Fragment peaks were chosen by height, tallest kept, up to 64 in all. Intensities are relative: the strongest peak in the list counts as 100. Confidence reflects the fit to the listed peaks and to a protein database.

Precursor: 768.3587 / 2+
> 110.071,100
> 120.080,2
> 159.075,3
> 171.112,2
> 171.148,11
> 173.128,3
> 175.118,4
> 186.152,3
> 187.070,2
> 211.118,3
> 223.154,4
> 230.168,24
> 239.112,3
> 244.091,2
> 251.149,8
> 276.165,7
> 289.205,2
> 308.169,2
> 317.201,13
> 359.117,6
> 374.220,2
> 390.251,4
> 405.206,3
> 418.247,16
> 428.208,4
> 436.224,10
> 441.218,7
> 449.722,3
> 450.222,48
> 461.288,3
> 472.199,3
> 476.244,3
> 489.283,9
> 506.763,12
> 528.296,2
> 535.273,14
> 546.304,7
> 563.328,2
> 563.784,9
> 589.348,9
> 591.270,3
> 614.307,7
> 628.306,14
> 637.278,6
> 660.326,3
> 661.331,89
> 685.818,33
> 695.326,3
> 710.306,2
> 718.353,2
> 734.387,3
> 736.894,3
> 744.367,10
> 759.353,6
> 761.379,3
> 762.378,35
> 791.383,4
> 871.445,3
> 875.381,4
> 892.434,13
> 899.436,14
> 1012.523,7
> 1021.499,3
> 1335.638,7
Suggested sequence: (+229.16)-STAGDTHLGGEDF
How sure: confident, 99%
Other possibilities: none
Formula: C62[13C]4H99N16[15N]O25
Calculated mass: 1534.7103 Da
Precursor mass error: -4.8 ppm
Explained intensity: 82%
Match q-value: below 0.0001
Precursor neutral mass: 1534.703 Da
Stretches of unproven order: none
Assigned peaks: 637.278 is y6, 875.381 is y8, 317.201 is b1, 418.247 is b2, 489.283 is b3, 546.304 is b4, 661.331 is b5, 762.378 is b6, 899.436 is b7, 450.222 is b7²⁺, 1012.523 is b8, 506.763 is b8²⁺, 535.273 is b9²⁺, 563.784 is b10²⁺, 628.306 is b11²⁺, 685.818 is b12²⁺, 528.296 is b4-H2O, 744.367 is b6-H2O, 441.218 is b7-H2O²⁺, 289.205 is a1, 390.251 is a2, 461.288 is a3, 734.387 is a6, 871.445 is a7, 759.353 is precursor-H2O²⁺, 159.075 is int(GE-CO), 171.112 is int(LG), 187.070 is int(GE), 211.118 is int(TH-CO), 223.154 is int(HL-CO), 239.112 is int(TH), 244.091 is int(AGD), 251.149 is int(HL), 308.169 is int(HLG), 359.117 is int(GGED), 110.071 is imm H, 120.080 is imm F, 230.168 is tag ion

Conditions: The study covers Mus musculus and Rattus norvegicus. For digestion, trypsin was used. MS used: Q Exactive HF.